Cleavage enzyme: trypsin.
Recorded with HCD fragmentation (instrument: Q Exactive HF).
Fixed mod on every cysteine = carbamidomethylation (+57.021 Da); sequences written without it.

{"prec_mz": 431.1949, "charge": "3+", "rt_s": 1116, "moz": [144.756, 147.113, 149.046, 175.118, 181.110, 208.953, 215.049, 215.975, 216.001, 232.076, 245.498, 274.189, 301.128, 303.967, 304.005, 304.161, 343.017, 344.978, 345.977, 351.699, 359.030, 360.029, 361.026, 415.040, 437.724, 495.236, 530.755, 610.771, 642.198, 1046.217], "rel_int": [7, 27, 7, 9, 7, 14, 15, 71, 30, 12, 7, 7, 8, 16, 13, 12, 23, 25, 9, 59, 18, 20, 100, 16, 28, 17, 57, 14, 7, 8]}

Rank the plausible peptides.
ACADGDLREER
Estimated confidence: secure, 99%

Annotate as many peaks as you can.
175.118,y1
304.161,y2
351.699,y5^2
437.724,y7^2
495.236,y8^2
530.755,y9^2
610.771,y10^2
232.076,b2

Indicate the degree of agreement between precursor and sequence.
Calc. m/z 431.1947, error +0.5 ppm.

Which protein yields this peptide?
Malonate--CoA ligase ACSF3, mitochondrial (ACSF3, Q58DN7), residues 88 to 98.

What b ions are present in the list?
b2.

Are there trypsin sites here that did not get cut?
1; cleavage was missed after R8.